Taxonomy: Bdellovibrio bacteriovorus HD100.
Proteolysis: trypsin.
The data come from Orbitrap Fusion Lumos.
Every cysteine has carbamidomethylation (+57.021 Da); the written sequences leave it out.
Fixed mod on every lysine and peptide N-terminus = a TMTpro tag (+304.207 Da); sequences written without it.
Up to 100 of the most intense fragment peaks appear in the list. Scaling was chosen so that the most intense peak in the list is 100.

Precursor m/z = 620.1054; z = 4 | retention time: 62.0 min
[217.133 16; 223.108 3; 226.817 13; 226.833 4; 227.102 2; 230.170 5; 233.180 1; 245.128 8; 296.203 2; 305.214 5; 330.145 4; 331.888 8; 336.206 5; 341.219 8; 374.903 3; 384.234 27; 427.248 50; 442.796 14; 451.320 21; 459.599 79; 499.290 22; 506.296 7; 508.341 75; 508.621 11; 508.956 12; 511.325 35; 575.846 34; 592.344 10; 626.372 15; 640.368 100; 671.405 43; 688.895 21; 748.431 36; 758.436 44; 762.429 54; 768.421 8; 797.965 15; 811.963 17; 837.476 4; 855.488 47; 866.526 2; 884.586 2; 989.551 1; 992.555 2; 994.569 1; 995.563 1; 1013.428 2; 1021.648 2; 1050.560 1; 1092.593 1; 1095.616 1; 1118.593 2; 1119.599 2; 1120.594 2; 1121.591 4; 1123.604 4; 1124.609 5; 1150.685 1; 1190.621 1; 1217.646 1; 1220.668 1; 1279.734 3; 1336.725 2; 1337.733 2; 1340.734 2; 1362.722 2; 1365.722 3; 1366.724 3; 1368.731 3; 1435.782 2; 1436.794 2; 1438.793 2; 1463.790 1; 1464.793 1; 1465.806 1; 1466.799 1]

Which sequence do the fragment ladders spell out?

Precursor m/z 620.1054 at 4+ works out to 2476.392 Da neutral mass.

y ladder, read from the C-terminal end, beginning with water plus a proton (19.018):
y1 451.320: +432.302 = K(+304.21)
y2 508.341: +57.021 = G
y3 671.405: +163.064 = Y
y4 758.436: +87.031 = S
y5 855.488: +97.052 = P
From the last y ion to the intact peptide (MH+): 1621.91 = an unassigned stretch

b ladder from the N-terminus, baseline proton = 1.007:
b2 884.586: +883.579 = a gap that may be F + K(+304.21), after taking off the terminal +304.21 (this step gives no order)
b3 1021.648: +137.062 = H
b4 1150.685: +129.037 = E
b5 1279.734: +129.049 = E

From b 1279.734, y 855.488 and the neutral mass: 343.19 = an unassigned stretch

Putting the steps together: (883.579 Da)HEE(343.19 Da)PSYGK. This is not a full sequence.

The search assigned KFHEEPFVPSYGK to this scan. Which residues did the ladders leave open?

The gap of 883.579 is [TMTpro]-K[TMTpro]F, calculated 883.578.
The gap of 343.19 is PFV, calculated 343.190.
Calculated mass 2476.394 Da; observed 2476.392 Da.

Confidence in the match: 0.99
Explained peaks:
217.133 internal PF-28
227.102 internal EP
245.128 internal PF
305.214 whole tag
336.206 y3^2+
341.219 b3^3+
384.234 b4^3+
427.248 b5^3+
442.796 b2^2+
451.320 y1
459.599 b6^3+
508.341 y2
508.621 b7^3+
508.956 b7^3+ isotope
511.325 b3^2+
575.846 b4^2+
640.368 b5^2+
671.405 y3
688.895 b6^2+
758.436 y4
762.429 b7^2+
811.963 b8^2+
837.476 y5-18
855.488 y5
884.586 b2
1021.648 b3
1150.685 b4
1279.734 b5